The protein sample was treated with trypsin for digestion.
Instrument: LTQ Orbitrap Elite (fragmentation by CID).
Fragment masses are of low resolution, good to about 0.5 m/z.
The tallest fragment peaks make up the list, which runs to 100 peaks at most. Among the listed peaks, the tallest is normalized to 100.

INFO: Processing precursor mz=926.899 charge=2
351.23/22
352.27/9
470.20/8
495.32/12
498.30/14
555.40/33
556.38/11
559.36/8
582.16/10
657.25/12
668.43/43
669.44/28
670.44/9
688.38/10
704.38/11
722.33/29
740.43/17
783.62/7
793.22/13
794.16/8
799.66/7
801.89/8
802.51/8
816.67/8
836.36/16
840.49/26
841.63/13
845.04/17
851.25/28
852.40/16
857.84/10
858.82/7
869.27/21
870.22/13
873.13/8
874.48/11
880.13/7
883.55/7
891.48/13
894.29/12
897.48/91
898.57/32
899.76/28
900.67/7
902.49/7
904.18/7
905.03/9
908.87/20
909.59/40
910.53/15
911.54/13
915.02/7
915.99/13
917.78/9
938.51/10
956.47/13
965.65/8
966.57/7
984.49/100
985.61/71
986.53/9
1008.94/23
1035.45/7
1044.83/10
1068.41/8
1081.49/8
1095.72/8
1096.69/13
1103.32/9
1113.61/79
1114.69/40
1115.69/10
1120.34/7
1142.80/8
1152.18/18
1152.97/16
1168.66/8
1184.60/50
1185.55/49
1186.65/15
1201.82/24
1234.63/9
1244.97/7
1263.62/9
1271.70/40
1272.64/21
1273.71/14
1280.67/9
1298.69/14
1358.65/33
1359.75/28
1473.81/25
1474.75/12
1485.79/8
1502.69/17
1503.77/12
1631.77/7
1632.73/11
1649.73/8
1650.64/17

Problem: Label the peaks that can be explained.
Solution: {"y10": 984.49, "y9": 897.48, "y11": 1113.61, "y10 iso1": 985.61, "y12": 1184.60, "y6": 668.43, "y13": 1271.70, "y11 iso1": 1114.69, "y5": 555.40, "y14": 1358.65, "y9 iso1": 898.57, "b7-H2O": 722.33, "y14 iso1": 1359.75, "y8": 840.49, "y15": 1473.81, "y3": 351.23, "y13 iso1": 1272.64, "b8": 869.27, "b15": 1502.69, "b7": 740.43, "b13": 1298.69, "y4": 498.30, "y8 iso1": 841.63, "b9": 956.47, "b8 iso1": 870.22, "y15 iso1": 1474.75, "b4": 495.32, "b15 iso1": 1503.77, "y5 iso1": 556.38, "b5": 582.16, "b16": 1649.73, "y16++": 801.89, "b16-H2O": 1631.77, "y7": 783.62}

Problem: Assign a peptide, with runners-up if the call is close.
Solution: YSEDSSAESGGDLGFFGK
Conf.: 99%

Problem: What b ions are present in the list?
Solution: b4, b5, b7, b8, b9, b13, b15 and b16.

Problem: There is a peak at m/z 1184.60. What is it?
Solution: m/z 1184.60 is labelled y12, which refers to the last 12 residues (AESGGDLGFFGK), charge 1+.